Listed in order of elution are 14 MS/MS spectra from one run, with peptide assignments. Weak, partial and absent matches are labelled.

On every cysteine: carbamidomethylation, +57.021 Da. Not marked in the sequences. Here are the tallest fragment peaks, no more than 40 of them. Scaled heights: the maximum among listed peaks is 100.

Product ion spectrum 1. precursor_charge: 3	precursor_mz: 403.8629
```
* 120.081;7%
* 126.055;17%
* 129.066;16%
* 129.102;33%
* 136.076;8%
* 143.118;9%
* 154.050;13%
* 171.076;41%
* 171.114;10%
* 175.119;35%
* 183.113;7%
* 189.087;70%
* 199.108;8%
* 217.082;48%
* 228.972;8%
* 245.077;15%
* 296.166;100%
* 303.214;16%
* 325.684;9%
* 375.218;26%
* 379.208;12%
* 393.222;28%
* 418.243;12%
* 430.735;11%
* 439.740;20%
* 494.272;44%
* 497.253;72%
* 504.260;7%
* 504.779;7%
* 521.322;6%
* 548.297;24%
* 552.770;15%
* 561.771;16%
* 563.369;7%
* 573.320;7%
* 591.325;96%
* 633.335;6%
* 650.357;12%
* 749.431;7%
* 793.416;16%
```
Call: SEDEVEK(me)GFR [0.85]
Precursor mass error: -0.4 ppm
Annotation:
```
* 120.081;7% (imm(F))
* 126.055;17% (unknown)
* 129.066;16% (unknown)
* 129.102;33% (unknown)
* 136.076;8% (unknown)
* 143.118;9% (unknown)
* 154.050;13% (unknown)
* 171.076;41% (unknown)
* 171.114;10% (unknown)
* 175.119;35% (y1)
* 183.113;7% (unknown)
* 189.087;70% (a2)
* 199.108;8% (unknown)
* 217.082;48% (b2)
* 228.972;8% (unknown)
* 245.077;15% (int. ED)
* 296.166;100% (unknown)
* 303.214;16% (unknown)
* 325.684;9% (y5 2+)
* 375.218;26% (y6 2+)
* 379.208;12% (y3)
* 393.222;28% (unknown)
* 418.243;12% (unknown)
* 430.735;11% (y7-H2O 2+)
* 439.740;20% (y7 2+)
* 494.272;44% (unknown)
* 497.253;72% (y8 2+)
* 504.260;7% (unknown)
* 504.779;7% (unknown)
* 521.322;6% (y4)
* 548.297;24% (unknown)
* 552.770;15% (y9-H2O 2+)
* 561.771;16% (y9 2+)
* 563.369;7% (unknown)
* 573.320;7% (unknown)
* 591.325;96% (unknown)
* 633.335;6% (y5-NH3)
* 650.357;12% (y5)
* 749.431;7% (y6)
* 793.416;16% (unknown)
```

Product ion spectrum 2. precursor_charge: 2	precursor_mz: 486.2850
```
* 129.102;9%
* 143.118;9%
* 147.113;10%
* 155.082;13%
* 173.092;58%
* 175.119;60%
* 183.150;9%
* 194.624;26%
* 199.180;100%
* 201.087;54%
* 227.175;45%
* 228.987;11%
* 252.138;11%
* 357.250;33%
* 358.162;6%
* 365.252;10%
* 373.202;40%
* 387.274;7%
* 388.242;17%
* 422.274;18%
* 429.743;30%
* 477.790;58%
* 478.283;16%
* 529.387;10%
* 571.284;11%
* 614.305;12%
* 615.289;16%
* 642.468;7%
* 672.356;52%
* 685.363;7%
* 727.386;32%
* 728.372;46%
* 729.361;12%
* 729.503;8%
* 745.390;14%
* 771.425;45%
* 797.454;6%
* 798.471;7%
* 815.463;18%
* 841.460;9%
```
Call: no confident match

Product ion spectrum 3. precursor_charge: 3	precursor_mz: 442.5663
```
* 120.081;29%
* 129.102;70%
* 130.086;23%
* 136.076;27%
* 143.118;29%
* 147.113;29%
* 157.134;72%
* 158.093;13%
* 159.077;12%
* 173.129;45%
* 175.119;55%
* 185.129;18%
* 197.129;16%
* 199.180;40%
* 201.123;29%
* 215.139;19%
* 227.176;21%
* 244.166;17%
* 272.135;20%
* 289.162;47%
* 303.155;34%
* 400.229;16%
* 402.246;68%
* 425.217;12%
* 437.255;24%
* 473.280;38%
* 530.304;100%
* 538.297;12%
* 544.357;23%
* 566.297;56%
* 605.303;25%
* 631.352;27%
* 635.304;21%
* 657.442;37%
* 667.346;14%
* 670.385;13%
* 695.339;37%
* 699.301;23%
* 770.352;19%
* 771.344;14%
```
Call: K(me)FFEETGAINR [0.65]; alternatively KFFE(me)ETGAINR [0.15]
The fragments leave the site open.
Annotation, taking the likeliest candidate:
```
* 120.081;29% (imm(F))
* 129.102;70% (unknown)
* 130.086;23% (unknown)
* 136.076;27% (unknown)
* 143.118;29% (unknown)
* 147.113;29% (unknown)
* 157.134;72% (int. AI-CO)
* 158.093;13% (y1-NH3)
* 159.077;12% (int. TG)
* 173.129;45% (unknown)
* 175.119;55% (y1)
* 185.129;18% (int. AI)
* 197.129;16% (unknown)
* 199.180;40% (unknown)
* 201.123;29% (unknown)
* 215.139;19% (unknown)
* 227.176;21% (unknown)
* 244.166;17% (unknown)
* 272.135;20% (y2-NH3)
* 289.162;47% (y2)
* 303.155;34% (unknown)
* 400.229;16% (unknown)
* 402.246;68% (y3)
* 425.217;12% (unknown)
* 437.255;24% (b3)
* 473.280;38% (y4)
* 530.304;100% (y5)
* 538.297;12% (unknown)
* 544.357;23% (unknown)
* 566.297;56% (b4)
* 605.303;25% (unknown)
* 631.352;27% (y6)
* 635.304;21% (unknown)
* 657.442;37% (unknown)
* 667.346;14% (a5)
* 670.385;13% (unknown)
* 695.339;37% (b5)
* 699.301;23% (unknown)
* 770.352;19% (unknown)
* 771.344;14% (unknown)
```

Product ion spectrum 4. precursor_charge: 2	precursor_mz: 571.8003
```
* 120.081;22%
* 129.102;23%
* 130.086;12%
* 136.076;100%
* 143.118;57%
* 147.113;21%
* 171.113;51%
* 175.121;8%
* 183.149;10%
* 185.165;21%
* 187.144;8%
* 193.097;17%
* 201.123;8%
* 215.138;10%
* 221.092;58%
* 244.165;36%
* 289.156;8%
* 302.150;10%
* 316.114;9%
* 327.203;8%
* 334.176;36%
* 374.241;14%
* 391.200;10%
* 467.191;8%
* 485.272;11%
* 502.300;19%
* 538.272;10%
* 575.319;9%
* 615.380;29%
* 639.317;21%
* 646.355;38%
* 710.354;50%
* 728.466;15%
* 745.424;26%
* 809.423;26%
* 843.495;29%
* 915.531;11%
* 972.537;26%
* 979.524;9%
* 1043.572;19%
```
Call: YGLVATFM(ox)PK [0.99]
Precursor mass error: +1.6 ppm
Annotation:
```
* 120.081;22% (imm(F))
* 129.102;23% (y1-H2O)
* 130.086;12% (y1-NH3)
* 136.076;100% (imm(Y))
* 143.118;57% (int. GL-CO)
* 147.113;21% (y1)
* 171.113;51% (int. GL)
* 175.121;8% (unknown)
* 183.149;10% (unknown)
* 185.165;21% (unknown)
* 187.144;8% (unknown)
* 193.097;17% (a2)
* 201.123;8% (unknown)
* 215.138;10% (unknown)
* 221.092;58% (b2)
* 244.165;36% (y2)
* 289.156;8% (unknown)
* 302.150;10% (unknown)
* 316.114;9% (unknown)
* 327.203;8% (y3-CH4SO)
* 334.176;36% (b3)
* 374.241;14% (unknown)
* 391.200;10% (y3)
* 467.191;8% (unknown)
* 485.272;11% (unknown)
* 502.300;19% (unknown)
* 538.272;10% (y4)
* 575.319;9% (y5-CH4SO)
* 615.380;29% (unknown)
* 639.317;21% (y5)
* 646.355;38% (y6-CH4SO)
* 710.354;50% (y6)
* 728.466;15% (unknown)
* 745.424;26% (y7-CH4SO)
* 809.423;26% (y7)
* 843.495;29% (unknown)
* 915.531;11% (y9-CH4SO)
* 972.537;26% (unknown)
* 979.524;9% (y9)
* 1043.572;19% (unknown)
```

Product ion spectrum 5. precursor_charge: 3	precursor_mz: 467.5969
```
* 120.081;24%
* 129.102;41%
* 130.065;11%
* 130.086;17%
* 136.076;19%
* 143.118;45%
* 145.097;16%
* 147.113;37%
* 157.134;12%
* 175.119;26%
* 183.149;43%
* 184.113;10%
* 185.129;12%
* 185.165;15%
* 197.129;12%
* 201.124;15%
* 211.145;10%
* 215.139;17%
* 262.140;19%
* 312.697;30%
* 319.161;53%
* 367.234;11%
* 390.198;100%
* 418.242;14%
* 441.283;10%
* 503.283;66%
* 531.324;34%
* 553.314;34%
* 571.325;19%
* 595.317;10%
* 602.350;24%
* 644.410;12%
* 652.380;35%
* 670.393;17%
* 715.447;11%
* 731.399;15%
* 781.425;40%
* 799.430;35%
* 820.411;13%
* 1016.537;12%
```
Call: EIK(me)WVEVLAGDK [0.65]; alternatively E(me)IKWVEVLAGDK [0.20]
The fragments leave the site open.
Annotation, taking the likeliest candidate:
```
* 120.081;24% (unknown)
* 129.102;41% (y1-H2O)
* 130.065;11% (unknown)
* 130.086;17% (y1-NH3)
* 136.076;19% (unknown)
* 143.118;45% (unknown)
* 145.097;16% (unknown)
* 147.113;37% (y1)
* 157.134;12% (int. LA-CO)
* 175.119;26% (unknown)
* 183.149;43% (unknown)
* 184.113;10% (unknown)
* 185.129;12% (int. LA)
* 185.165;15% (unknown)
* 197.129;12% (unknown)
* 201.124;15% (unknown)
* 211.145;10% (unknown)
* 215.139;17% (a2)
* 262.140;19% (y2)
* 312.697;30% (unknown)
* 319.161;53% (y3)
* 367.234;11% (b3-H2O)
* 390.198;100% (y4)
* 418.242;14% (unknown)
* 441.283;10% (unknown)
* 503.283;66% (y5)
* 531.324;34% (unknown)
* 553.314;34% (b4-H2O)
* 571.325;19% (b4)
* 595.317;10% (unknown)
* 602.350;24% (y6)
* 644.410;12% (unknown)
* 652.380;35% (b5-H2O)
* 670.393;17% (b5)
* 715.447;11% (unknown)
* 731.399;15% (y7)
* 781.425;40% (b6-H2O)
* 799.430;35% (b6)
* 820.411;13% (unknown)
* 1016.537;12% (y9)
```

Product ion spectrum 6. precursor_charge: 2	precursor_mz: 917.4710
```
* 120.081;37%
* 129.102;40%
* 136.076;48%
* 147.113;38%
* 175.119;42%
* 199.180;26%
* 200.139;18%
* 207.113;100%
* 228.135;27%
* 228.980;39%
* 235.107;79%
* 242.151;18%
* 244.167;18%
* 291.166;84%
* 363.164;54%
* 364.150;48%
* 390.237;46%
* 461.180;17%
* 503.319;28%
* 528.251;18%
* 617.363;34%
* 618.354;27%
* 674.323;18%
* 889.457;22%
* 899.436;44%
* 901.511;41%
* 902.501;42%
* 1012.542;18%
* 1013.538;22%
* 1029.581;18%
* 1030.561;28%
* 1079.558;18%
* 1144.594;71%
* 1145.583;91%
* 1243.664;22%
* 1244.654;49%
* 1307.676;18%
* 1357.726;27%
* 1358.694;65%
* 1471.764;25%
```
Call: SFQLN(deam)VDQGQVNLVGSK [0.50]; alternatively SFQLNVDQGQ(deam)VNLVGSK [0.20]; alternatively SFQLNVDQ(deam)GQVNLVGSK [0.15]; alternatively SFQLNVDQGQVN(deam)LVGSK [0.10]
The fragments leave the site open.
Annotation, taking the likeliest candidate:
```
* 120.081;37% (imm(F))
* 129.102;40% (y1-H2O)
* 136.076;48% (unknown)
* 147.113;38% (y1)
* 175.119;42% (unknown)
* 199.180;26% (unknown)
* 200.139;18% (int. QV-CO)
* 207.113;100% (a2)
* 228.135;27% (int. QV)
* 228.980;39% (unknown)
* 235.107;79% (b2)
* 242.151;18% (int. QL)
* 244.167;18% (unknown)
* 291.166;84% (y3)
* 363.164;54% (b3)
* 364.150;48% (unknown)
* 390.237;46% (y4)
* 461.180;17% (unknown)
* 503.319;28% (y5)
* 528.251;18% (unknown)
* 617.363;34% (y6)
* 618.354;27% (unknown)
* 674.323;18% (unknown)
* 889.457;22% (unknown)
* 899.436;44% (unknown)
* 901.511;41% (y9)
* 902.501;42% (unknown)
* 1012.542;18% (y10-NH3)
* 1013.538;22% (y10-NH3 iso1)
* 1029.581;18% (unknown)
* 1030.561;28% (unknown)
* 1079.558;18% (unknown)
* 1144.594;71% (y11)
* 1145.583;91% (unknown)
* 1243.664;22% (y12)
* 1244.654;49% (unknown)
* 1307.676;18% (unknown)
* 1357.726;27% (unknown)
* 1358.694;65% (y13)
* 1471.764;25% (y14)
```

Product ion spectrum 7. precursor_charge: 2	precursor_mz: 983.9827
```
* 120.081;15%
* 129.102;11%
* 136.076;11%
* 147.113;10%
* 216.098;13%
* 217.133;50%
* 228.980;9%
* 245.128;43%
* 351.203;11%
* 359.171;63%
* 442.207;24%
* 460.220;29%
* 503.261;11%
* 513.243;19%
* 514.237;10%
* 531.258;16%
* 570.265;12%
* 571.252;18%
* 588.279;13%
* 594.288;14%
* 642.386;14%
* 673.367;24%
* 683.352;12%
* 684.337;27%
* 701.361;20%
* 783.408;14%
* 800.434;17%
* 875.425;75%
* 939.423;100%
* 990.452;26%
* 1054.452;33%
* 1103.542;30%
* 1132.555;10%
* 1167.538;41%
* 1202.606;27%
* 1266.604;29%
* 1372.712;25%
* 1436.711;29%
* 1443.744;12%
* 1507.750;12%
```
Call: PFNTAGLVIDPTM(ox)NEGFK [0.95]; alternatively PFNTAGLVIDP(ox)TMNEGFK [0.05]
The fragments leave the site open.
Precursor mass error: +0.1 ppm
Annotation, taking the likeliest candidate:
```
* 120.081;15% (imm(F))
* 129.102;11% (y1-H2O)
* 136.076;11% (unknown)
* 147.113;10% (y1)
* 216.098;13% (int. NT)
* 217.133;50% (a2)
* 228.980;9% (unknown)
* 245.128;43% (b2)
* 351.203;11% (y3)
* 359.171;63% (b3)
* 442.207;24% (b4-H2O)
* 460.220;29% (b4)
* 503.261;11% (a5)
* 513.243;19% (b5-H2O)
* 514.237;10% (unknown)
* 531.258;16% (b5)
* 570.265;12% (b6-H2O)
* 571.252;18% (b6-NH3)
* 588.279;13% (b6)
* 594.288;14% (y5)
* 642.386;14% (unknown)
* 673.367;24% (a7)
* 683.352;12% (b7-H2O)
* 684.337;27% (b7-NH3)
* 701.361;20% (b7)
* 783.408;14% (b8-NH3)
* 800.434;17% (b8)
* 875.425;75% (y8-CH4SO)
* 939.423;100% (y8)
* 990.452;26% (y9-CH4SO)
* 1054.452;33% (y9)
* 1103.542;30% (y10-CH4SO)
* 1132.555;10% (unknown)
* 1167.538;41% (y10)
* 1202.606;27% (y11-CH4SO)
* 1266.604;29% (y11)
* 1372.712;25% (y13-CH4SO)
* 1436.711;29% (y13)
* 1443.744;12% (y14-CH4SO)
* 1507.750;12% (y14)
```

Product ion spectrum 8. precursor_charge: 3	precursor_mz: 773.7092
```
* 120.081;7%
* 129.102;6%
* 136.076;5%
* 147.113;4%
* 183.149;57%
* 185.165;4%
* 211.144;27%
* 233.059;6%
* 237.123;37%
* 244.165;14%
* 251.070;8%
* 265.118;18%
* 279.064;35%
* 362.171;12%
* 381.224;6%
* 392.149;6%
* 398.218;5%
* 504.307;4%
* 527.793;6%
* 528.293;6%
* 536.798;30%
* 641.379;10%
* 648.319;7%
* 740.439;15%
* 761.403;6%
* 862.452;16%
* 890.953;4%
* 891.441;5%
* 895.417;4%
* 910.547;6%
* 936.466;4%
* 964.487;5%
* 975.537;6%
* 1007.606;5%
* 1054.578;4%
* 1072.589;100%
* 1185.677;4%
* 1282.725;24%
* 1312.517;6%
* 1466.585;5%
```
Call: M(diox)DLFSFHEESGPGLVLFHPK [0.85]
Precursor mass error: +0.7 ppm
Annotation:
```
* 120.081;7% (imm(F))
* 129.102;6% (y1-H2O)
* 136.076;5% (unknown)
* 147.113;4% (y1)
* 183.149;57% (unknown)
* 185.165;4% (unknown)
* 211.144;27% (unknown)
* 233.059;6% (unknown)
* 237.123;37% (unknown)
* 244.165;14% (y2)
* 251.070;8% (a2)
* 265.118;18% (unknown)
* 279.064;35% (b2)
* 362.171;12% (unknown)
* 381.224;6% (y3)
* 392.149;6% (b3)
* 398.218;5% (int. LFH)
* 504.307;4% (y9 2+)
* 527.793;6% (unknown)
* 528.293;6% (y4)
* 536.798;30% (unknown)
* 641.379;10% (y5)
* 648.319;7% (unknown)
* 740.439;15% (y6)
* 761.403;6% (unknown)
* 862.452;16% (unknown)
* 890.953;4% (y16 2+)
* 891.441;5% (unknown)
* 895.417;4% (unknown)
* 910.547;6% (y8)
* 936.466;4% (unknown)
* 964.487;5% (y17 2+)
* 975.537;6% (unknown)
* 1007.606;5% (y9)
* 1054.578;4% (unknown)
* 1072.589;100% (unknown)
* 1185.677;4% (unknown)
* 1282.725;24% (unknown)
* 1312.517;6% (b11)
* 1466.585;5% (b13)
```

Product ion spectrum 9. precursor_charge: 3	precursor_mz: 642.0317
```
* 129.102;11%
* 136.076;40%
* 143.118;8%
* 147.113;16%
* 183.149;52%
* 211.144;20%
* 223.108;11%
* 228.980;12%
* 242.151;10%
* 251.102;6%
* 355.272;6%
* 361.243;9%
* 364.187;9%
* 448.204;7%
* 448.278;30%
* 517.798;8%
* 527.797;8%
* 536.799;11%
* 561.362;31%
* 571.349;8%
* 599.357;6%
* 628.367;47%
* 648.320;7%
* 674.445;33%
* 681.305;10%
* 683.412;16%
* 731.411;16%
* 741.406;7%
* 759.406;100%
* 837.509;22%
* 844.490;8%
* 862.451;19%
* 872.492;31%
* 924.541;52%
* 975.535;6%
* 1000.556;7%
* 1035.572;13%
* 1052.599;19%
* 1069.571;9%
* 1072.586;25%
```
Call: K(me)VLSEGMLQSYLISTLK [0.85]
Precursor mass error: -0.9 ppm
Annotation:
```
* 129.102;11% (y1-H2O)
* 136.076;40% (imm(Y))
* 143.118;8% (unknown)
* 147.113;16% (y1)
* 183.149;52% (unknown)
* 211.144;20% (unknown)
* 223.108;11% (int. SY-CO)
* 228.980;12% (unknown)
* 242.151;10% (int. LQ)
* 251.102;6% (int. SY)
* 355.272;6% (b3)
* 361.243;9% (y3)
* 364.187;9% (int. SYL)
* 448.204;7% (unknown)
* 448.278;30% (y4)
* 517.798;8% (y9-H2O 2+)
* 527.797;8% (unknown)
* 536.799;11% (unknown)
* 561.362;31% (y5)
* 571.349;8% (b5)
* 599.357;6% (unknown)
* 628.367;47% (b6)
* 648.320;7% (unknown)
* 674.445;33% (y6)
* 681.305;10% (unknown)
* 683.412;16% (unknown)
* 731.411;16% (a7)
* 741.406;7% (unknown)
* 759.406;100% (b7)
* 837.509;22% (y7)
* 844.490;8% (unknown)
* 862.451;19% (unknown)
* 872.492;31% (b8)
* 924.541;52% (y8)
* 975.535;6% (unknown)
* 1000.556;7% (b9)
* 1035.572;13% (y9-NH3)
* 1052.599;19% (y9)
* 1069.571;9% (b10-H2O)
* 1072.586;25% (unknown)
```

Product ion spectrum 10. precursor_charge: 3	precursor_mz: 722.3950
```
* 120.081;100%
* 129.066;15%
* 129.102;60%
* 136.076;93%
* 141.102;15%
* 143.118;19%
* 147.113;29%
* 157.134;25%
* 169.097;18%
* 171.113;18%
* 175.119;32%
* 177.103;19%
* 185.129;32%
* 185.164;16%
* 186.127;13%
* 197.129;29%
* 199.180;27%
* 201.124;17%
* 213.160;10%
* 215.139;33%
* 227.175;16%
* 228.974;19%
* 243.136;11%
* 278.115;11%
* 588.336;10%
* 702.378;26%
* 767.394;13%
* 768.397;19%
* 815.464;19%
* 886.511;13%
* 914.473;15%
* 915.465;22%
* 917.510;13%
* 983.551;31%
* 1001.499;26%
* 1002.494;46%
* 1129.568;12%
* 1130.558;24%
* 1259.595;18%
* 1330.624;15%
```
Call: LALDKGFTAYTPALGLDELR at M+1 [0.90]
Annotation:
```
* 120.081;100% (imm(F))
* 129.066;15% (unknown)
* 129.102;60% (unknown)
* 136.076;93% (imm(Y))
* 141.102;15% (unknown)
* 143.118;19% (unknown)
* 147.113;29% (unknown)
* 157.134;25% (a2)
* 169.097;18% (unknown)
* 171.113;18% (unknown)
* 175.119;32% (y1)
* 177.103;19% (unknown)
* 185.129;32% (b2)
* 185.164;16% (unknown)
* 186.127;13% (unknown)
* 197.129;29% (unknown)
* 199.180;27% (unknown)
* 201.124;17% (unknown)
* 213.160;10% (unknown)
* 215.139;33% (unknown)
* 227.175;16% (unknown)
* 228.974;19% (unknown)
* 243.136;11% (unknown)
* 278.115;11% (unknown)
* 588.336;10% (unknown)
* 702.378;26% (y6)
* 767.394;13% (unknown)
* 768.397;19% (unknown)
* 815.464;19% (y7)
* 886.511;13% (unknown)
* 914.473;15% (unknown)
* 915.465;22% (unknown)
* 917.510;13% (b9)
* 983.551;31% (y9)
* 1001.499;26% (unknown)
* 1002.494;46% (unknown)
* 1129.568;12% (unknown)
* 1130.558;24% (unknown)
* 1259.595;18% (unknown)
* 1330.624;15% (unknown)
```

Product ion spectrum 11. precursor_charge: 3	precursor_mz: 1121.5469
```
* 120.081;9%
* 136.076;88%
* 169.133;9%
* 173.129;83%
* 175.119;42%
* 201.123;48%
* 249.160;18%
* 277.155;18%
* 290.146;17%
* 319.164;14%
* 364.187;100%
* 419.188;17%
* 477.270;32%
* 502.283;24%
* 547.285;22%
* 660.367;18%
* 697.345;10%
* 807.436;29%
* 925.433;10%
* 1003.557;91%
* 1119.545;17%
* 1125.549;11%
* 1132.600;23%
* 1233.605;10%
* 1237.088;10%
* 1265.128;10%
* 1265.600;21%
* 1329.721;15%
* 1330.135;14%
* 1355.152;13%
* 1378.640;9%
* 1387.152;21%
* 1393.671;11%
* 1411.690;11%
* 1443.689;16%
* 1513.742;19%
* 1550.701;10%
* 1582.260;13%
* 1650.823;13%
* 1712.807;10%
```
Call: SIYLVDEAPHPLLSDGFDNM(ox)EPVFLK(fo)EDK [0.25]
Annotation:
```
* 120.081;9% (imm(F))
* 136.076;88% (imm(Y))
* 169.133;9% (unknown)
* 173.129;83% (a2)
* 175.119;42% (unknown)
* 201.123;48% (b2)
* 249.160;18% (int. IY-CO)
* 277.155;18% (int. IY)
* 290.146;17% (unknown)
* 319.164;14% (unknown)
* 364.187;100% (b3)
* 419.188;17% (unknown)
* 477.270;32% (b4)
* 502.283;24% (y8 2+)
* 547.285;22% (y4)
* 660.367;18% (y5)
* 697.345;10% (y11 2+)
* 807.436;29% (y6)
* 925.433;10% (unknown)
* 1003.557;91% (y8)
* 1119.545;17% (y19 2+)
* 1125.549;11% (b10)
* 1132.600;23% (y9)
* 1233.605;10% (unknown)
* 1237.088;10% (unknown)
* 1265.128;10% (unknown)
* 1265.600;21% (unknown)
* 1329.721;15% (unknown)
* 1330.135;14% (unknown)
* 1355.152;13% (unknown)
* 1378.640;9% (unknown)
* 1387.152;21% (unknown)
* 1393.671;11% (y11)
* 1411.690;11% (y25-CH4SO 2+)
* 1443.689;16% (y25 2+)
* 1513.742;19% (unknown)
* 1550.701;10% (unknown)
* 1582.260;13% (unknown)
* 1650.823;13% (b15)
* 1712.807;10% (y14)
```

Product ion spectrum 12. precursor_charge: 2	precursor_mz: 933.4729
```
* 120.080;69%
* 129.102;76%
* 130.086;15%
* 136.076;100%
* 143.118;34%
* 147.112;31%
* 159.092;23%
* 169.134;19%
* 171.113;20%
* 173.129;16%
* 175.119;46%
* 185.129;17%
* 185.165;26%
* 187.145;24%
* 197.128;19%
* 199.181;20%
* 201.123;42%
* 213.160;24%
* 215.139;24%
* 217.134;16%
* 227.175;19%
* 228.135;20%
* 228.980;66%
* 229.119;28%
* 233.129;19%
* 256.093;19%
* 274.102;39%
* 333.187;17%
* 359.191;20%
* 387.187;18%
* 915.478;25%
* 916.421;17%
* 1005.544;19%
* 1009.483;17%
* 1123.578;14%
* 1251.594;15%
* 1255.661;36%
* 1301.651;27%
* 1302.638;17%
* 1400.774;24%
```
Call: ASDIINELDM(ox)MGIISAR at M+1 [0.30]; alternatively ASDIINELDMM(ox)GIISAR at M+1 [0.30]
The fragments leave the site open.
Annotation, taking the likeliest candidate:
```
* 120.080;69% (unknown)
* 129.102;76% (unknown)
* 130.086;15% (unknown)
* 136.076;100% (unknown)
* 143.118;34% (unknown)
* 147.112;31% (unknown)
* 159.092;23% (unknown)
* 169.134;19% (unknown)
* 171.113;20% (unknown)
* 173.129;16% (unknown)
* 175.119;46% (y1)
* 185.129;17% (unknown)
* 185.165;26% (unknown)
* 187.145;24% (unknown)
* 197.128;19% (unknown)
* 199.181;20% (unknown)
* 201.123;42% (unknown)
* 213.160;24% (unknown)
* 215.139;24% (unknown)
* 217.134;16% (unknown)
* 227.175;19% (unknown)
* 228.135;20% (unknown)
* 228.980;66% (unknown)
* 229.119;28% (unknown)
* 233.129;19% (unknown)
* 256.093;19% (b3-H2O)
* 274.102;39% (b3)
* 333.187;17% (y3)
* 359.191;20% (a4)
* 387.187;18% (b4)
* 915.478;25% (unknown)
* 916.421;17% (unknown)
* 1005.544;19% (unknown)
* 1009.483;17% (y9)
* 1123.578;14% (unknown)
* 1251.594;15% (y11)
* 1255.661;36% (unknown)
* 1301.651;27% (y12-CH4SO)
* 1302.638;17% (unknown)
* 1400.774;24% (unknown)
```

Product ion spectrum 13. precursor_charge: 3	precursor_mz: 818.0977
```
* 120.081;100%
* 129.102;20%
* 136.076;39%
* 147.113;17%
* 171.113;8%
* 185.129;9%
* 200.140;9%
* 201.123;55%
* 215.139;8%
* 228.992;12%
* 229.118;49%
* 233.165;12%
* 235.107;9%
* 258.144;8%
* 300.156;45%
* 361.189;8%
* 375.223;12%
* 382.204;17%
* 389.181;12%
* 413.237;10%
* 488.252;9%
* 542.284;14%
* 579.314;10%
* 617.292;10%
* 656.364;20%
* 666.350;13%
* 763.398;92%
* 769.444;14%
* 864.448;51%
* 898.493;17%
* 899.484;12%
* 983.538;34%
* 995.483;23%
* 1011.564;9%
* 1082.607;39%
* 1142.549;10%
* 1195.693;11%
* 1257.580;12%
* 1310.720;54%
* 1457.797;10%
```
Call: DLSLE(me)LGRE(me)VLGFMTPSGFVEK [0.20]; alternatively DLSLELGR(me)E(me)VLGFMTPSGFVEK [0.15]
The fragments leave the site open.
Annotation, taking the likeliest candidate:
```
* 120.081;100% (imm(F))
* 129.102;20% (y1-H2O)
* 136.076;39% (unknown)
* 147.113;17% (y1)
* 171.113;8% (int. LG)
* 185.129;9% (unknown)
* 200.140;9% (unknown)
* 201.123;55% (a2)
* 215.139;8% (unknown)
* 228.992;12% (unknown)
* 229.118;49% (b2)
* 233.165;12% (unknown)
* 235.107;9% (unknown)
* 258.144;8% (y2-H2O)
* 300.156;45% (unknown)
* 361.189;8% (unknown)
* 375.223;12% (y3)
* 382.204;17% (y7 2+)
* 389.181;12% (int. PSGF)
* 413.237;10% (int. E(me)VLG)
* 488.252;9% (int. PSGFV)
* 542.284;14% (unknown)
* 579.314;10% (y5)
* 617.292;10% (int. PSGFVE)
* 656.364;20% (unknown)
* 666.350;13% (y6)
* 763.398;92% (y7)
* 769.444;14% (unknown)
* 864.448;51% (y8)
* 898.493;17% (b8)
* 899.484;12% (unknown)
* 983.538;34% (unknown)
* 995.483;23% (y9)
* 1011.564;9% (unknown)
* 1082.607;39% (unknown)
* 1142.549;10% (y10)
* 1195.693;11% (unknown)
* 1257.580;12% (unknown)
* 1310.720;54% (b12)
* 1457.797;10% (b13)
```

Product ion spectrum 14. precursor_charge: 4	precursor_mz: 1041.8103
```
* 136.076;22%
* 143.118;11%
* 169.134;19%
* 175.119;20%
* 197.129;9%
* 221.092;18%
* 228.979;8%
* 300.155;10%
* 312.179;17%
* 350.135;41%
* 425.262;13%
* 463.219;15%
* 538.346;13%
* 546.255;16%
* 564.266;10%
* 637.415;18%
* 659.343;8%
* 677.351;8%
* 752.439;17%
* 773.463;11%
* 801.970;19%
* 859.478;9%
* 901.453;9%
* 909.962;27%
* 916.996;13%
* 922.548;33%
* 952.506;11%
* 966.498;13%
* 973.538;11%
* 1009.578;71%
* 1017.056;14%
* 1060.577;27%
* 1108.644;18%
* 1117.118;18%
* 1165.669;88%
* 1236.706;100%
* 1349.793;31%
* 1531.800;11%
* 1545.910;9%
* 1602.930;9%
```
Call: YGELSLQEEINKVTEGILNSLDDGPVIAGVSGLDVLLHR at M+1 [0.75]; alternatively YGELSLQEEINKVTEGILN(deam)SLDDGPVIAGVSGLDVLLHR [0.05]
The 1 Da shift has two readings: isotope or deamidation.
Annotation, taking the likeliest candidate:
```
* 136.076;22% (imm(Y))
* 143.118;11% (unknown)
* 169.134;19% (int. PV-CO)
* 175.119;20% (y1)
* 197.129;9% (int. PV)
* 221.092;18% (b2)
* 228.979;8% (unknown)
* 300.155;10% (int. GEL)
* 312.179;17% (y2)
* 350.135;41% (b3)
* 425.262;13% (y3)
* 463.219;15% (b4)
* 538.346;13% (y4)
* 546.255;16% (unknown)
* 564.266;10% (unknown)
* 637.415;18% (y5)
* 659.343;8% (unknown)
* 677.351;8% (unknown)
* 752.439;17% (y6)
* 773.463;11% (y15 2+)
* 801.970;19% (y16 2+)
* 859.478;9% (y17 2+)
* 901.453;9% (unknown)
* 909.962;27% (unknown)
* 916.996;13% (y18 2+)
* 922.548;33% (y8)
* 952.506;11% (unknown)
* 966.498;13% (unknown)
* 973.538;11% (y19 2+)
* 1009.578;71% (y9)
* 1017.056;14% (y20 2+)
* 1060.577;27% (unknown)
* 1108.644;18% (y10)
* 1117.118;18% (unknown)
* 1165.669;88% (y11)
* 1236.706;100% (y12)
* 1349.793;31% (y13)
* 1531.800;11% (unknown)
* 1545.910;9% (y15)
* 1602.930;9% (y16)
```

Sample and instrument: Digest: trypsin. MS instrument: Orbitrap Exploris 480 | fragmentation: HCD.